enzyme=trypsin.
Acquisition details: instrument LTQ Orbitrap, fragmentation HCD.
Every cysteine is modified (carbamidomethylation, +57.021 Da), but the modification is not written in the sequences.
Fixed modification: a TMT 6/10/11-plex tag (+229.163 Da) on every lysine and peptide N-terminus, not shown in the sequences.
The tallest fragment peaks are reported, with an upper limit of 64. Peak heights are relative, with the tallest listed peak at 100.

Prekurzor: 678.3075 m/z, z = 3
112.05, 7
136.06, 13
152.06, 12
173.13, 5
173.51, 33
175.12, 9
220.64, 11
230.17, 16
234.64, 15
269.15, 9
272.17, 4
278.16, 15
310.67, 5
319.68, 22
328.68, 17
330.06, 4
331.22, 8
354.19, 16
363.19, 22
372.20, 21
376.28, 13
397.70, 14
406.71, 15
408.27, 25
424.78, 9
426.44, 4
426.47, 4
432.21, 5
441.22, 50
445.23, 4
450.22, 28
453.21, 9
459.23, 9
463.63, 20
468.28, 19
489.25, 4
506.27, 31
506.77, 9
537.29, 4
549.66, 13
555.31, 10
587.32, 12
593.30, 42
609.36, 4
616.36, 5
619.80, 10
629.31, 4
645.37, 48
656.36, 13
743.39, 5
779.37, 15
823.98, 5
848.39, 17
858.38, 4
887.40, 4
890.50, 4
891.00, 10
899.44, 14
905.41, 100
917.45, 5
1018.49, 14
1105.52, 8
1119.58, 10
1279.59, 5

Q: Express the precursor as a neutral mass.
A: Using (m/z − 1.00728) × 3, the mass is 2031.901 Da.

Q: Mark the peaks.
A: y1 +R (175.12) | y4 +PFS (506.27) | y5 +S (593.30) | y7 +GE (779.37) | b1 +T (331.22) | b2 +H (468.28) | b2^2 (234.64) | b3 +S (555.31) | b3^2 (278.16) | b4 +T (656.36) | b4^2 (328.68) | b5 +S (743.39) | b5^2 (372.20) | b7 +SS (917.45) | b7^2 (459.23) | y4-NH3 (489.25) | y8-H3PO4 (848.39) | y9-H3PO4 (905.41) | y9-H3PO4^2 (453.21) | y10-H3PO4 (1018.49) | y11-H3PO4 (1105.52) | y13-H3PO4 (1279.59) | b3-H2O (537.29) | b3-H2O^2 (269.15) | b4-H2O^2 (319.68) | b5-H2O^2 (363.19) | b6-H2O^2 (406.71) | b7-H2O (899.44) | b7-H2O^2 (450.22) | b8-H2O^2 (506.77) | whole tag (230.17)

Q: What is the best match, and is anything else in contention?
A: THSTSSSLGS(+79.97)GESPFSR
Confidence: confident, 99%
Alternatives: none in contention

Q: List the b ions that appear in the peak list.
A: b1, b2, b3, b4, b5 and b7.